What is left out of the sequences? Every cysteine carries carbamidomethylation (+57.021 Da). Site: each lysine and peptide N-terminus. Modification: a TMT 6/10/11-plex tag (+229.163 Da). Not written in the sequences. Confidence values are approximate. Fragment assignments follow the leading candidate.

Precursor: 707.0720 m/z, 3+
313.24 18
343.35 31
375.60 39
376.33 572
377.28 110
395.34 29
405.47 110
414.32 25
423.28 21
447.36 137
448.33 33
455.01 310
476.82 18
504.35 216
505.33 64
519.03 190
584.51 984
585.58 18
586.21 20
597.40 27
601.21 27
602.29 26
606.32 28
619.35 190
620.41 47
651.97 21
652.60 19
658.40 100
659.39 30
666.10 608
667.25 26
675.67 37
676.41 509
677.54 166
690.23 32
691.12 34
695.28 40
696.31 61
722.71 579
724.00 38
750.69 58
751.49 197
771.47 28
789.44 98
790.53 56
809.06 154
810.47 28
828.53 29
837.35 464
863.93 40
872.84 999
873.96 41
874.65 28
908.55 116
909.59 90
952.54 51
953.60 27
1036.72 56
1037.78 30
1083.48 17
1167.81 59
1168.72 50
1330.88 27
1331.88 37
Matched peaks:
376.33 → y1
447.36 → y2
504.35 → y3
619.35 → y4
676.41 → y5
789.44 → y6
395.34 → y6^2+
952.54 → y7
1083.48 → y8
606.32 → y9^2+
343.35 → b1
414.32 → b2
696.31 → b5
405.47 → b6^2+
908.55 → b7
455.01 → b7^2+
1036.72 → b8
519.03 → b8^2+
1167.81 → b9
584.51 → b9^2+
1330.88 → b10
666.10 → b10^2+
722.71 → b11^2+
837.35 → b14^2+
872.84 → b15^2+
658.40 → y5-H2O
771.47 → y6-H2O
597.40 → y9-H2O^2+
377.28 → y1 isotope
448.33 → y2 isotope
505.33 → y3 isotope
620.41 → y4 isotope
677.54 → y5 isotope
790.53 → y6 isotope
953.60 → y7 isotope
1037.78 → b8 isotope
1168.72 → b9 isotope
Assignment: LAGPQLVQMYIGDGAK - 99%
Mods: only the fixed ones | Calculated monoisotopic mass: 2118.1913 Da | Precursor error: +1.4 ppm | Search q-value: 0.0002 | From protein: 26S proteasome regulatory subunit 6A (PAPYR_2839, A0ABQ8USB8) | Protein positions: 233-248

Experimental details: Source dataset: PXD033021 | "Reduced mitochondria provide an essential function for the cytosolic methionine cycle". The analysed material came from Paratrimastix pyriformis. Proteins were digested with trypsin. How were the spectra acquired? On Orbitrap Fusion, using CID. The fragment scans are low resolution (about ±0.5 m/z).